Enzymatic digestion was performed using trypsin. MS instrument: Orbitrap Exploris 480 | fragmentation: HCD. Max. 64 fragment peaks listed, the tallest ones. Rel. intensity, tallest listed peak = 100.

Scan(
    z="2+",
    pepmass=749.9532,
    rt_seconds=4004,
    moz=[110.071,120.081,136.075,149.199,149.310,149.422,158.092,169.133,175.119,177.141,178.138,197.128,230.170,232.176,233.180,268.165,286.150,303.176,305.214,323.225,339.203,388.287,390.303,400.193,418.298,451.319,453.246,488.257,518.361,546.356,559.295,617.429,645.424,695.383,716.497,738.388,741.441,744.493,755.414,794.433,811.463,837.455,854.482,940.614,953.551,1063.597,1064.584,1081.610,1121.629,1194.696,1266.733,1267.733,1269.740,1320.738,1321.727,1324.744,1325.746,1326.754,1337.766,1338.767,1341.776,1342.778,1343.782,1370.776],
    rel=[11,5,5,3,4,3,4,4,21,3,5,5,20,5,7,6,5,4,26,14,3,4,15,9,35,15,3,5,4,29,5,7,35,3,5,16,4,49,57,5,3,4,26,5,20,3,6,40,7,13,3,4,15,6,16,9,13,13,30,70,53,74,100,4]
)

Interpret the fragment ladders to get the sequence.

For the precursor at m/z 749.9532 in charge state 2+, the neutral mass is 1497.892 Da.

Reading the y ions from the C-terminus, with water plus a proton (19.018) as the start:
y1 175.119: +156.101 = R
y2 303.176: +128.057 = Q
y4 488.257: +185.081 = a gap that fits A + N, or G + Q (order open)
y5 559.295: +71.038 = A
y7 755.414: +196.119 = a gap that fits P + V (order open)
y8 854.482: +99.068 = V
y9 953.551: +99.069 = V
y10 1081.610: +128.059 = Q
Intact peptide (MH+) less the final y ion: 417.29 = L/I with the terminal +304.21

With a proton (1.007) as the starting point, the b ladder from the N-terminus reads:
b1 418.298: +417.291 = L/I with the terminal +304.21
b2 546.356: +128.058 = Q
b3 645.424: +99.068 = V
b4 744.493: +99.069 = V
b6 940.614: +196.121 = a gap that fits P + V (order open)

Combined: (+304.21)-LQVV{196.121}A{185.081}QR. These steps give only the mass of each gap. I and L are not distinguished.

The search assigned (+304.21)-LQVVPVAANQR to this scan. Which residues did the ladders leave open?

PV weighs 196.121, for the gap of 196.121.
AN weighs 185.080, for the gap of 185.081.
Peptide mass: 1497.895 Da (calculated).

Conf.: confident
Fragment annotation: y1-NH3 (158.092) | int. VP-CO (169.133) | y1 (175.119) | int. VP (197.128) | int. PVA (268.165) | y2-NH3 (286.150) | y2 (303.176) | tag ion (305.214) | int. PVAA (339.203) | a1 (390.303) | y3-NH3 (400.193) | b1 (418.298) | int. PVAAN (453.246) | y4 (488.257) | a2 (518.361) | b2 (546.356) | y5 (559.295) | a3 (617.429) | b3 (645.424) | a4 (716.497) | y7-NH3 (738.388) | precursor-NH3++ (741.441) | b4 (744.493) | y7 (755.414) | y8-NH3 (837.455) | y8 (854.482) | b6 (940.614) | y9 (953.551) | y10-NH3 (1064.584) | y10 (1081.610)